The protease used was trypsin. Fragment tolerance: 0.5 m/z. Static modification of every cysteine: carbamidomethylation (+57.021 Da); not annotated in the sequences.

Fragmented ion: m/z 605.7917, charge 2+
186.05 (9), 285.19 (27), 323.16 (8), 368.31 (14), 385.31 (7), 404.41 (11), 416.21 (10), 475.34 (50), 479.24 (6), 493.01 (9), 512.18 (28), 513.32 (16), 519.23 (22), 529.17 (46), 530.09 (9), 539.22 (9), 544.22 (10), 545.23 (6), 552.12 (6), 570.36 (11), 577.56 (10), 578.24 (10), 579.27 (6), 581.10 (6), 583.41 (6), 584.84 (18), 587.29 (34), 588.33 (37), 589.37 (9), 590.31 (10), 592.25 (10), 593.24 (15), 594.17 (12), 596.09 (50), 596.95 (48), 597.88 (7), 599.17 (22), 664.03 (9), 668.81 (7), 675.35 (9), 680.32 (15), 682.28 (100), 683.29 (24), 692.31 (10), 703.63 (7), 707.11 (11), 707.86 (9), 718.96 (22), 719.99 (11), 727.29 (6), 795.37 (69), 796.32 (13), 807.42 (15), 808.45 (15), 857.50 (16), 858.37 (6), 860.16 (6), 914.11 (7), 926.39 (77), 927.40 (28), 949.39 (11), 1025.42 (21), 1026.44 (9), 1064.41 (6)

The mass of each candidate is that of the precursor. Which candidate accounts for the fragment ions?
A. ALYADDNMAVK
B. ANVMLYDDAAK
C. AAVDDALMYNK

Candidate B. The b and y ions that match come to 4 for A, 15 for B and 3 for C.

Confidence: 99%
Peak labels: y6 at 682.28 | y8 at 926.39 | y7 at 795.37 | b5 at 529.17 | b5-NH3 at 512.18 | y8 13C at 927.40 | b3 at 285.19 | y6 13C at 683.29 | y5 at 519.23 | y9 at 1025.42 | b7 at 807.42 | y7 13C at 796.32 | y10²⁺ at 570.36 | b6 at 692.31 | b4 at 416.21 | b6-NH3 at 675.35 | y9 13C at 1026.44 | b5 13C at 530.09 | b2 at 186.05 | b10 at 1064.41